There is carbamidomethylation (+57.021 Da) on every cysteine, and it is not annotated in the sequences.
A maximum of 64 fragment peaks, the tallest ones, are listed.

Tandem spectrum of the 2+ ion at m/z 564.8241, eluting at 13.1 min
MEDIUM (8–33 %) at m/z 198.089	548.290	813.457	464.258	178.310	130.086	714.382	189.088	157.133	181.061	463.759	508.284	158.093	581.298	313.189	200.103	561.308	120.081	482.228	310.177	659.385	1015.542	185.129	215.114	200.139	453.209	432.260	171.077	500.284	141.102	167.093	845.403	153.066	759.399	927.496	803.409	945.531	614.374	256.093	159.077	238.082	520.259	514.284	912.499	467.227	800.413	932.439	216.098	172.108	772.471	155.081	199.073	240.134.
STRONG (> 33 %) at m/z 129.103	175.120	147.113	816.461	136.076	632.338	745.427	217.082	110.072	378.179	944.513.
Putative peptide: LAQALAEKER, probability 0.99
Chemical formula: C48H85N15O16
Matched intensity: 31%
Bond coverage: 8 of 9
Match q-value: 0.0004
Order not fixed by the main ion series: K8-E9
Marked peaks:
y1	175.120
y7	816.461
y5	632.338
y6	745.427
y8	944.513
a2	157.133
y8-H2O++	463.759
y9++	508.284
y1-NH3	158.093
b3	313.189
y4	561.308
y9	1015.542
b2	185.129
y3	432.260
y8-NH3	927.496

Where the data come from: Digestion protease: trypsin. Spectra were recorded on Orbitrap Fusion Lumos using HCD fragmentation.